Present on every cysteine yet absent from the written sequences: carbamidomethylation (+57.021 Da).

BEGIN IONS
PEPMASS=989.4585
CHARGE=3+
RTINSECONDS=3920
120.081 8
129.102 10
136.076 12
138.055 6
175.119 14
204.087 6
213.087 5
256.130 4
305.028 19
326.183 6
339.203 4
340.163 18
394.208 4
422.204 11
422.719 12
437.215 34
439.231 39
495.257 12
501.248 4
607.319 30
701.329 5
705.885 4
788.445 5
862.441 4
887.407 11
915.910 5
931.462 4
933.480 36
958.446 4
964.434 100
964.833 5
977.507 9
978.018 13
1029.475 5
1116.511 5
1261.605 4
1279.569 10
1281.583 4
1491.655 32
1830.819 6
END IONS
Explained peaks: y(1) +R (175.119) | y(3) +YY (501.248) | y(5) +AE (701.329) | y(6) +W (887.407) | y(7) +A (958.446) | y(8) +A (1029.475) | y(9) +S (1116.511) | y(10) +Y (1279.569) | y(12) +PD (1491.655) | y(16) (1830.819) | y(16)++ (915.910) | y(17)++ +P (964.434) | PD internal (213.087) | PTG internal (256.130) | AVPA internal (339.203) | PGGQ internal (340.163) | PPGGQ internal (437.215) | PAPTGA internal (495.257) | immonium Y (136.076)
Rank 1: [Acetyl]-M[Oxidation]GQAVPAPTGAPPGGQPDYSAAWAEYYR
Assignment confidence: 0.90
Alternative assignments: none in contention
Calculated mass: 2965.3341 Da
Precursor mass error: +6.6 ppm
Explained intensity: 55%
Backbone bonds with an ion: 11 of 27
From protein: Far upstream element-binding protein 1 (FUBP1, Q96AE4)
Position in protein: 593-620
Order not fixed by the main ion series: M1-A11, P13-Q16, P17-D18, A24-E25

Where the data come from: Sample: Homo sapiens. Sample details: material: kidney tissue; method: LC-MS/MS, Q Exactive HF. The digest was prepared with trypsin. Peptides were fragmented with HCD.